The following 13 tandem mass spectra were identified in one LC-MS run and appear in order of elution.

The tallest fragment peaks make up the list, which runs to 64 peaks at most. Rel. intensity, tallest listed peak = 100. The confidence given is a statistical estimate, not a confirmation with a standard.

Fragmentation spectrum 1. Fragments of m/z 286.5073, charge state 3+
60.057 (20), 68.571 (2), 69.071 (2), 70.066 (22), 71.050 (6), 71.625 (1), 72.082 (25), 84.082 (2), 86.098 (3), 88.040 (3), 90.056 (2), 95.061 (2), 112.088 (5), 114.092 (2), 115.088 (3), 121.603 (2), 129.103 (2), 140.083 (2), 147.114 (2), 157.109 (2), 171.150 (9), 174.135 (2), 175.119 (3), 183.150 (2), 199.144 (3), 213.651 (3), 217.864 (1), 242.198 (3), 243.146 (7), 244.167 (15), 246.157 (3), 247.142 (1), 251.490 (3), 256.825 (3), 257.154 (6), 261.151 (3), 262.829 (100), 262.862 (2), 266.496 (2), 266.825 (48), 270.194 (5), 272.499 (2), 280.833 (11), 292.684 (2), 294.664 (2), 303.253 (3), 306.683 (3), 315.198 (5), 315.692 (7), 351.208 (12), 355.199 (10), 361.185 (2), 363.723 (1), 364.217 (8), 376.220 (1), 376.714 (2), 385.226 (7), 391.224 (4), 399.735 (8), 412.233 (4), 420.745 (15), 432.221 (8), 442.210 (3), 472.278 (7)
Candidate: RLRGEAR - high, 90%
Ions assigned:
175.119 → y1+ +R
246.157 → y2+ +A
432.221 → y4+ +GE
294.664 → y5++ +R
351.208 → y6++ +L
270.194 → b2+ +RL
213.651 → b3++ +R
306.683 → b5++ +GE
157.109 → y1-H2O+
242.198 → a2+
280.833 → parent-NH3+++
86.098 → immonium L/I
112.088 → immonium R-NH3

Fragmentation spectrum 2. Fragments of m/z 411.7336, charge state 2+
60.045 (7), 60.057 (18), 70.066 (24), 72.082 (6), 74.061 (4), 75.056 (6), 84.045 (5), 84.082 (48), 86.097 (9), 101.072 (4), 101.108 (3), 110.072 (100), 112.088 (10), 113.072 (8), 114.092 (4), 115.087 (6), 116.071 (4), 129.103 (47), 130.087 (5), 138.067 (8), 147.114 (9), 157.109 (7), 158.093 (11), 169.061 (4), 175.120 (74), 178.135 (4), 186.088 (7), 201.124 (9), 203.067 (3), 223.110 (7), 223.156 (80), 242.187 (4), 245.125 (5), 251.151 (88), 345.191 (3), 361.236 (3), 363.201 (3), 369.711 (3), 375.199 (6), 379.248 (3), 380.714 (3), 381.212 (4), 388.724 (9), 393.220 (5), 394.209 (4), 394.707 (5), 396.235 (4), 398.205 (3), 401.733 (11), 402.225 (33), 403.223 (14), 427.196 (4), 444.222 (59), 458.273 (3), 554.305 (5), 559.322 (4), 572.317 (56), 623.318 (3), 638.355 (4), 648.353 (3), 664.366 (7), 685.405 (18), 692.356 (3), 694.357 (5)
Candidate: HLKPGDR - high, 95%
Ions assigned:
175.120 → y1+ +R
444.222 → y4+ +PGD
572.317 → y5+ +K
685.405 → y6+ +L
251.151 → b2+ +HL
379.248 → b3+ +K
648.353 → b6+ +PGD
157.109 → y1-H2O+
158.093 → y1-NH3+
427.196 → y4-NH3+
554.305 → y5-H2O+
361.236 → b3-H2O+
223.156 → a2+
403.223 → parent-NH3++
242.187 → int(LK)
398.205 → int(KPGD)
70.066 → immonium P
84.082 → immonium K-NH3
86.097 → immonium L/I
101.108 → immonium K
110.072 → immonium H
112.088 → immonium R-NH3

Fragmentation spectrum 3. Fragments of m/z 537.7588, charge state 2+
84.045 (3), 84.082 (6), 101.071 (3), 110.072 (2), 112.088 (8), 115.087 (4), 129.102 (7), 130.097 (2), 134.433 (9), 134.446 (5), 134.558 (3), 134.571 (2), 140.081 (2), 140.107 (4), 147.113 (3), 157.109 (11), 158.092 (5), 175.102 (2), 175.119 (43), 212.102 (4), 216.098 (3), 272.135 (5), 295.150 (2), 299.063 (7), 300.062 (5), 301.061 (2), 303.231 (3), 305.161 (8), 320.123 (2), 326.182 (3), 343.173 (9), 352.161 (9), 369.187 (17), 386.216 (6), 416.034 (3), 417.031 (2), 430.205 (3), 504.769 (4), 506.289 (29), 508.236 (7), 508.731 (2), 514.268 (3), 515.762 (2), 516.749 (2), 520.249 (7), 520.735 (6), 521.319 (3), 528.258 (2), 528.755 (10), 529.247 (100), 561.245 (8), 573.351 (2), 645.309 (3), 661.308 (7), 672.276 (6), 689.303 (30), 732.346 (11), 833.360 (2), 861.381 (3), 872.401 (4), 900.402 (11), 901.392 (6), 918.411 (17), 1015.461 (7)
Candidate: RGESMQPNR - very high, 99%
Ions assigned:
175.119 → y1+ +R
386.216 → y3+ +PN
514.268 → y4+ +Q
645.309 → y5+ +M
732.346 → y6+ +S
861.381 → y7+ +E
918.411 → y8+ +G
343.173 → b3+ +RGE
430.205 → b4+ +S
561.245 → b5+ +M
689.303 → b6+ +Q
900.402 → b8+ +PN
157.109 → y1-H2O+
158.092 → y1-NH3+
272.135 → y2-NH3+
369.187 → y3-NH3+
901.392 → y8-NH3+
672.276 → b6-NH3+
661.308 → a6+
872.401 → a8+
528.755 → parent-H2O++
529.247 → parent-NH3++
212.102 → int(PN)
84.045 → immonium E-H2O
101.071 → immonium Q
112.088 → immonium R-NH3

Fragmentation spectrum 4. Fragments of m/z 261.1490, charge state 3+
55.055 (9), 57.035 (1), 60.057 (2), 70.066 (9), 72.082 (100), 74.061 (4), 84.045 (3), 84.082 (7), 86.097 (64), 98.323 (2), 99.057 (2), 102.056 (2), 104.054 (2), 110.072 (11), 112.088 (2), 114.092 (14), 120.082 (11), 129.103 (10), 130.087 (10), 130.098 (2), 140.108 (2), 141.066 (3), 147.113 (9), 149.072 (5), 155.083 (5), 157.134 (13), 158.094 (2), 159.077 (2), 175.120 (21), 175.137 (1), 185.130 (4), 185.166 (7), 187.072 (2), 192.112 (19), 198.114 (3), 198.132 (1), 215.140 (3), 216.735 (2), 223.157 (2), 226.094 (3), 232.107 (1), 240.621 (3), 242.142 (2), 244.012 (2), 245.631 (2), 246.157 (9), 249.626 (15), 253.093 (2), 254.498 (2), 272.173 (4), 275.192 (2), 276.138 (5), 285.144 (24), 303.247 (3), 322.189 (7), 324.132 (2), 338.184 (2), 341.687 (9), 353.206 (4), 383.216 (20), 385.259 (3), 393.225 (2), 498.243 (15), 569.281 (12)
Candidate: VLADHAR - very high, 99%
Ions assigned:
175.120 → y1+ +R
246.157 → y2+ +A
383.216 → y3+ +H
192.112 → y3++
498.243 → y4+ +D
249.626 → y4++
569.281 → y5+ +A
285.144 → y5++
341.687 → y6++ +L
158.094 → y1-NH3+
240.621 → y4-H2O++
276.138 → y5-H2O++
185.166 → a2+
157.134 → int(LA-CO)
159.077 → int(AD-CO)
185.130 → int(LA)
187.072 → int(AD)
253.093 → int(DH)
324.132 → int(ADH)
72.082 → immonium V
86.097 → immonium L/I
110.072 → immonium H
112.088 → immonium R-NH3

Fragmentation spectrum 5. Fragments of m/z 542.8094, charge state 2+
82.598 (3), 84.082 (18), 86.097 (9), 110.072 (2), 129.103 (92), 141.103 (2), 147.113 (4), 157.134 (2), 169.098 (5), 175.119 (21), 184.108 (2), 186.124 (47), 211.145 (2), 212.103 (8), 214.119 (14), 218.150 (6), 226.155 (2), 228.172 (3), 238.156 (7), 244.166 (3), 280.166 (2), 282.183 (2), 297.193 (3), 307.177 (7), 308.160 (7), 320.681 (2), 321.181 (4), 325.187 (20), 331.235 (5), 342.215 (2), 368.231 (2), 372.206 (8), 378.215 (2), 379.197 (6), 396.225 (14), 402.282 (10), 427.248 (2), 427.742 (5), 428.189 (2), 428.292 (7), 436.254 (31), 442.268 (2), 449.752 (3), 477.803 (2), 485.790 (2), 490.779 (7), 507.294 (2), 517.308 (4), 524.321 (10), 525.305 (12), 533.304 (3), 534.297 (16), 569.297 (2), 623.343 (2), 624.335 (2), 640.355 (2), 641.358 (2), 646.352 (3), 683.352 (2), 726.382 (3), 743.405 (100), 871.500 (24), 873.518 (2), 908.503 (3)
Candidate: NVKPEDVKR - very high, 99%
Ions assigned:
175.119 → y1+ +R
402.282 → y3+ +VK
517.308 → y4+ +D
646.352 → y5+ +E
743.405 → y6+ +P
372.206 → y6++
871.500 → y7+ +K
436.254 → y7++
485.790 → y8++ +V
214.119 → b2+ +NV
342.215 → b3+ +K
726.382 → y6-NH3+
427.248 → y7-H2O++
427.742 → y7-NH3++
325.187 → b3-NH3+
186.124 → a2+
534.297 → parent-NH3++
226.155 → int(KP)
228.172 → int(VK)
569.297 → int(PEDVK)
84.082 → immonium K-NH3

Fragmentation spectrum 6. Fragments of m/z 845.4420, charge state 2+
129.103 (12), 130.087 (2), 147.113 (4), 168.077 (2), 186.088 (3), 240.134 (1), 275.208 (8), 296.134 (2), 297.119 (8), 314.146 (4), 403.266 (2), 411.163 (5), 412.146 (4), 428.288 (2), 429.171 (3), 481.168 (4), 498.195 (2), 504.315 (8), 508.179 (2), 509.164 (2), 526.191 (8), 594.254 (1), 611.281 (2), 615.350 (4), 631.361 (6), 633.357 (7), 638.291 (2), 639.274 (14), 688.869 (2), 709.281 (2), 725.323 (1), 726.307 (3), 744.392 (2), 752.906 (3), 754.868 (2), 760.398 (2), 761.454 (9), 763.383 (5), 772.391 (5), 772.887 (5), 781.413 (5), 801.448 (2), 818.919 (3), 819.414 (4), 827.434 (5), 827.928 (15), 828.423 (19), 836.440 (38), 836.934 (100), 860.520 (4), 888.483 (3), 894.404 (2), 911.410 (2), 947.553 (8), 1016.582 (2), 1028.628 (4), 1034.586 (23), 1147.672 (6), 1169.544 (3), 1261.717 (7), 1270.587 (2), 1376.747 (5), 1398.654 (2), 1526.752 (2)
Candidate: QGQDNLSSVKETQKK - very high, 99%
Ions assigned:
147.113 → y1+ +K
275.208 → y2+ +K
403.266 → y3+ +Q
504.315 → y4+ +T
633.357 → y5+ +E
761.454 → y6+ +K
860.520 → y7+ +V
947.553 → y8+ +S
1034.586 → y9+ +S
1147.672 → y10+ +L
1261.717 → y11+ +N
631.361 → y11++
1376.747 → y12+ +D
688.869 → y12++
752.906 → y13++ +Q
781.413 → y14++ +G
186.088 → b2+ +QG
314.146 → b3+ +Q
429.171 → b4+ +D
772.391 → b14++
129.103 → y1-H2O+
130.087 → y1-NH3+
615.350 → y5-H2O+
1016.582 → y9-H2O+
744.392 → y13-NH3++
168.077 → b2-H2O+
296.134 → b3-H2O+
297.119 → b3-NH3+
411.163 → b4-H2O+
412.146 → b4-NH3+
526.191 → b5-NH3+
638.291 → b6-H2O+
639.274 → b6-NH3+
725.323 → b7-H2O+
726.307 → b7-NH3+
1169.544 → b11-NH3+
1270.587 → b12-NH3+
1398.654 → b13-NH3+
1526.752 → b14-NH3+
763.383 → b14-H2O++
836.440 → parent-H2O++
836.934 → parent-NH3++
772.887 → b14++ M+1

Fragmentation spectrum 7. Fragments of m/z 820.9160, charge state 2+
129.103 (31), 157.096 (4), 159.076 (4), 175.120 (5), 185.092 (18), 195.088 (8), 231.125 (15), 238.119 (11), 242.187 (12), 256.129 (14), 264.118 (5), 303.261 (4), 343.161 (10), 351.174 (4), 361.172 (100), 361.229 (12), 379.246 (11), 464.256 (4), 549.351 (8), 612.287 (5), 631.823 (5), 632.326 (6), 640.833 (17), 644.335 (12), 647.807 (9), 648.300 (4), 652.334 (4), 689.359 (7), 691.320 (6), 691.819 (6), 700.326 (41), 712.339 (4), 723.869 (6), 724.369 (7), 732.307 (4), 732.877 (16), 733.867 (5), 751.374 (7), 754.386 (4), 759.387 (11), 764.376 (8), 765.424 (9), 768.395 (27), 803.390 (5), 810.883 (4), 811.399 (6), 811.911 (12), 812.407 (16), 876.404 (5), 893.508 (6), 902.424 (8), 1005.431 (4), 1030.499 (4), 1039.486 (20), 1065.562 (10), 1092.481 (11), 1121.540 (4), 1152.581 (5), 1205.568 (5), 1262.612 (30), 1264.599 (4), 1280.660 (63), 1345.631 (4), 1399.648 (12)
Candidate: IKHGLSEKGDSQPSAS - very high, 99%
Ions assigned:
264.118 → y3+ +SAS
361.172 → y4+ +P
876.404 → y9+
1092.481 → y11+ +SE
1205.568 → y12+ +L
1399.648 → y14+ +HG
700.326 → y14++
764.376 → y15++ +K
242.187 → b2+ +IK
379.246 → b3+ +H
549.351 → b5+ +GL
765.424 → b7+ +SE
1065.562 → b10+ +KGD
1280.660 → b12+ +SQ
640.833 → b12++
689.359 → b13++ +P
732.877 → b14++ +S
768.395 → b15++ +A
159.076 → y2-H2O+
343.161 → y4-H2O+
691.320 → y14-H2O++
691.819 → y14-NH3++
631.823 → b12-H2O++
632.326 → b12-NH3++
723.869 → b14-H2O++
724.369 → b14-NH3++
759.387 → b15-H2O++
811.911 → parent-H2O++
812.407 → parent-NH3++
157.096 → int(PS-CO)
185.092 → int(PS)
195.088 → int(HG)
238.119 → int(PSA-H2O)
256.129 → int(PSA)

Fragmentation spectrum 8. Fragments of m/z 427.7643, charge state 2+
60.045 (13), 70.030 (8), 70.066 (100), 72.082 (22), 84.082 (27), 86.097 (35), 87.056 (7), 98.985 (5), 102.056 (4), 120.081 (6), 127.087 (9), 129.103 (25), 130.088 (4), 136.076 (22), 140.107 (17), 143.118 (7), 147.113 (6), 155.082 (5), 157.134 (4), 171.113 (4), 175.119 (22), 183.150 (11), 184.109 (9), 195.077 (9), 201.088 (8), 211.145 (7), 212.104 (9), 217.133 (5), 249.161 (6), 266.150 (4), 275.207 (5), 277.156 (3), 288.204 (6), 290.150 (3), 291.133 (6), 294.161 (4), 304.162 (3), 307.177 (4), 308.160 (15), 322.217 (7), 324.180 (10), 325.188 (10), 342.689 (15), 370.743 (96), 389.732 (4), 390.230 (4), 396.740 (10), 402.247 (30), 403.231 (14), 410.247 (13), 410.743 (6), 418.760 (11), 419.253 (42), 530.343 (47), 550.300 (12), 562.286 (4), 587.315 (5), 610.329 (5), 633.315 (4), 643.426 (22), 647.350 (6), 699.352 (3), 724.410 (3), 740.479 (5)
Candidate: NPLKNLR - very high, 99%
Ions assigned:
175.119 → y1+ +R
288.204 → y2+ +L
402.247 → y3+ +N
530.343 → y4+ +K
643.426 → y5+ +L
322.217 → y5++
740.479 → y6+ +P
370.743 → y6++
212.104 → b2+ +NP
325.188 → b3+ +L
195.077 → b2-NH3+
307.177 → b3-H2O+
308.160 → b3-NH3+
550.300 → b5-NH3+
87.056 → a1+
184.109 → a2+
418.760 → parent-H2O++
419.253 → parent-NH3++
183.150 → int(PL-CO)
211.145 → int(PL)
70.066 → immonium P
84.082 → immonium K-NH3
86.097 → immonium L/I

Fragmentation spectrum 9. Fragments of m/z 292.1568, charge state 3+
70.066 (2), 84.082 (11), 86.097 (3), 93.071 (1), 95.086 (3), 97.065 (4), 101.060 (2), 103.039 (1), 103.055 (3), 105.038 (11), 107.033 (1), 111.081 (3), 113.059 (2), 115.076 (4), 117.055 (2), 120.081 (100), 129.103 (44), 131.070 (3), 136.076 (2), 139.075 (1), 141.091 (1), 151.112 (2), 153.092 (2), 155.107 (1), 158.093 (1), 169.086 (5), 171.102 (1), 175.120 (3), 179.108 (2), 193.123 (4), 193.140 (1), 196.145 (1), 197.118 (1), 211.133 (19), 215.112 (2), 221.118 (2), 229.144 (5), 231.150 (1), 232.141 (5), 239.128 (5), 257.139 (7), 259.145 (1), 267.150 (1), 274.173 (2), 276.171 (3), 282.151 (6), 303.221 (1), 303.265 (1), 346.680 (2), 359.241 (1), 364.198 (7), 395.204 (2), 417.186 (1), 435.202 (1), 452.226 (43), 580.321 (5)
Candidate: FFKGYGR - very high, 99%
Ions assigned:
175.120 → y1+ +R
232.141 → y2+ +G
395.204 → y3+ +Y
452.226 → y4+ +G
580.321 → y5+ +K
364.198 → y6++ +F
158.093 → y1-NH3+
215.112 → y2-NH3+
435.202 → y4-NH3+
282.151 → y5-NH3++
267.150 → a2+
276.171 → int(FK)
84.082 → immonium K-NH3
120.081 → immonium F
136.076 → immonium Y

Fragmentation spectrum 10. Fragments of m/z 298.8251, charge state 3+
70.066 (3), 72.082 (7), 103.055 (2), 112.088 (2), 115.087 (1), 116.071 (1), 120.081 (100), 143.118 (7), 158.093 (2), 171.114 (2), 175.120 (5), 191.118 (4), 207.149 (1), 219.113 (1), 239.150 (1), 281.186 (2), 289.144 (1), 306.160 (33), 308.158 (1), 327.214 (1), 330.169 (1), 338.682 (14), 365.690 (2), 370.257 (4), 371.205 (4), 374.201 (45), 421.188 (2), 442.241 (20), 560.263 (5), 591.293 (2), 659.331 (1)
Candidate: FAVRDMR - very high, 99%
Ions assigned:
175.120 → y1+ +R
306.160 → y2+ +M
421.188 → y3+ +D
289.144 → y4++ +R
338.682 → y5++ +V
374.201 → y6++ +A
219.113 → b2+ +FA
158.093 → y1-NH3+
560.263 → y4-NH3+
659.331 → y5-NH3+
330.169 → y5-NH3++
365.690 → y6-NH3++
191.118 → a2+
143.118 → int(AV-CO)
171.114 → int(AV)
327.214 → int(AVR)
371.205 → int(VRD)
442.241 → int(AVRD)
72.082 → immonium V
112.088 → immonium R-NH3
120.081 → immonium F

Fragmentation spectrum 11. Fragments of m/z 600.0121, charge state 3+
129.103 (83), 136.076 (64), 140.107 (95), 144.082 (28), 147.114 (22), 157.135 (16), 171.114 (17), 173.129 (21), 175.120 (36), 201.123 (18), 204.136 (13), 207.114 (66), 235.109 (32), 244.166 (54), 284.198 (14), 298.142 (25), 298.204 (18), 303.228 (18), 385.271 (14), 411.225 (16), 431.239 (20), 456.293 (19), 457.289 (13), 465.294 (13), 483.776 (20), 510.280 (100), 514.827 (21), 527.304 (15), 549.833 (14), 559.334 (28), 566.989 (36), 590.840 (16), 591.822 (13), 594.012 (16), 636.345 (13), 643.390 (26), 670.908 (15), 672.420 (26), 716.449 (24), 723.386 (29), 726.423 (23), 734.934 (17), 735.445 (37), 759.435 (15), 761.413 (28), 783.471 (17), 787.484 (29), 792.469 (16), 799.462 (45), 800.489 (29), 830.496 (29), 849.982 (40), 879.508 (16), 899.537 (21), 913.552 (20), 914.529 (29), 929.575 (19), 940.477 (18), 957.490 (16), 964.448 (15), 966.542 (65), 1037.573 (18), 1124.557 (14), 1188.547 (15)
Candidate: VTEQDKAILQLKQQR - very high, 99%
Ions assigned:
175.120 → y1+ +R
431.239 → y3+ +QQ
559.334 → y4+ +K
672.420 → y5+ +L
800.489 → y6+ +Q
913.552 → y7+ +L
457.289 → y7++
670.908 → y11++
734.934 → y12++ +Q
799.462 → y13++ +E
849.982 → y14++ +T
566.989 → y14+++
201.123 → b2+ +VT
726.423 → y12-NH3++
173.129 → a2+
594.012 → parent-H2O+++
Looks chimeric with: YASSANLHLPK (2+), giving y1+ 147.114, b2+ 235.109, y2+ 244.166, y8+ 879.508, b9+ 957.490, y9+ 966.542, y10+ 1037.573

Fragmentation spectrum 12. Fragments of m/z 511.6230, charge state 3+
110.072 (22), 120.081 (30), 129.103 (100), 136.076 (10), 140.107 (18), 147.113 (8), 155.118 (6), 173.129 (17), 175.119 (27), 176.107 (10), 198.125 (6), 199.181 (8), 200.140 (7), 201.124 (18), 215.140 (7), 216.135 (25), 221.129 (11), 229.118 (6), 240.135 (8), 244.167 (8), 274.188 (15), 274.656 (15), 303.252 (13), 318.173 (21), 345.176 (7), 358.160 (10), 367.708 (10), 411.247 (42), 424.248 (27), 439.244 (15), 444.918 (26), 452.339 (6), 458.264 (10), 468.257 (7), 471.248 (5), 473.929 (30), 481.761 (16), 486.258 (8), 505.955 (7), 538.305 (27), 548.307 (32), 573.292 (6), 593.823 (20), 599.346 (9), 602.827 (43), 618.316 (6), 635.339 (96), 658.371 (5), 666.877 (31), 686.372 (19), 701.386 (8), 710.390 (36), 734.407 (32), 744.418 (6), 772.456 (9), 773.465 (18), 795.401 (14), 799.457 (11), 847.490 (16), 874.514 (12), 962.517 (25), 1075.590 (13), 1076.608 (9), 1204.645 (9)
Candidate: LSKELDLVSHHVR - very high, 99%
Ions assigned:
175.119 → y1+ +R
274.188 → y2+ +V
411.247 → y3+ +H
548.307 → y4+ +H
274.656 → y4++
635.339 → y5+ +S
318.173 → y5++
734.407 → y6+ +V
367.708 → y6++
847.490 → y7+ +L
424.248 → y7++
962.517 → y8+ +D
481.761 → y8++
538.305 → y9++ +L
1204.645 → y10+ +E
602.827 → y10++
666.877 → y11++ +K
444.918 → y11+++
710.390 → y12++ +S
473.929 → y12+++
201.124 → b2+ +LS
458.264 → b4+ +KE
686.372 → b6+ +LD
799.457 → b7+ +L
618.316 → y5-NH3+
593.823 → y10-H2O++
701.386 → y12-H2O++
173.129 → a2+
198.125 → int(SK-H2O)
216.135 → int(SK)
229.118 → int(LD)
345.176 → int(SKE)
358.160 → int(ELD)
471.248 → int(ELDL)
486.258 → int(KELD)
110.072 → immonium H

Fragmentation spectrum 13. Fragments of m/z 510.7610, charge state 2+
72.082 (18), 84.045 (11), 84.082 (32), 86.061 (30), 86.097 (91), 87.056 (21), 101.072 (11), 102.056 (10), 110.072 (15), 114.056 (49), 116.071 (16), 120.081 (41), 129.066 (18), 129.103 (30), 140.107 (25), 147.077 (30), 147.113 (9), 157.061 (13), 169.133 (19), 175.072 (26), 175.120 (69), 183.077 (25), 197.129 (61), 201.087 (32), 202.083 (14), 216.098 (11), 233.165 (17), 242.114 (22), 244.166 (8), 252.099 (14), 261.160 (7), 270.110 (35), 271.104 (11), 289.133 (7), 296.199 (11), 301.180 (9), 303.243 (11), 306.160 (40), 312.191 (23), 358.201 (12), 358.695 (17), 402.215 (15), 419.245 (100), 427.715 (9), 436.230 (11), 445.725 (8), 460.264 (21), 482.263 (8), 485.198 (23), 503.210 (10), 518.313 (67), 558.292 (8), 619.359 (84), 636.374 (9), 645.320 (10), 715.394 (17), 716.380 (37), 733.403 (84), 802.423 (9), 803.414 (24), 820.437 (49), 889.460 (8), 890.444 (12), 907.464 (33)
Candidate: [Acetyl]-ASSNTVLMR - very high, 99%
Ions assigned:
175.120 → y1+ +R
306.160 → y2+ +M
419.245 → y3+ +L
518.313 → y4+ +V
619.359 → y5+ +T
733.403 → y6+ +N
820.437 → y7+ +S
907.464 → y8+ +S
114.056 → b1+ +[Acetyl]-A
201.087 → b2+ +S
503.210 → b5+ +SNT
289.133 → y2-NH3+
402.215 → y3-NH3+
301.180 → y5-H2O++
715.394 → y6-H2O+
716.380 → y6-NH3+
358.201 → y6-H2O++
358.695 → y6-NH3++
802.423 → y7-H2O+
803.414 → y7-NH3+
889.460 → y8-H2O+
890.444 → y8-NH3+
445.725 → y8-NH3++
183.077 → b2-H2O+
270.110 → b3-H2O+
485.198 → b5-H2O+
86.061 → a1+
147.077 → int(SS-CO)
157.061 → int(SS-H2O)
175.072 → int(SS)
202.083 → int(SN)
216.098 → int(NT)
72.082 → immonium V
86.097 → immonium L/I
87.056 → immonium N

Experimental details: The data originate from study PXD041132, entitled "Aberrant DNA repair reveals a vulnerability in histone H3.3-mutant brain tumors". Source organism: Homo sapiens. The sample: strain: U2OS; material: cells (histone gel bands from total extract). The protease here was trypsin. The fragmentation method was HCD, and the measurements were made on Q Exactive HF.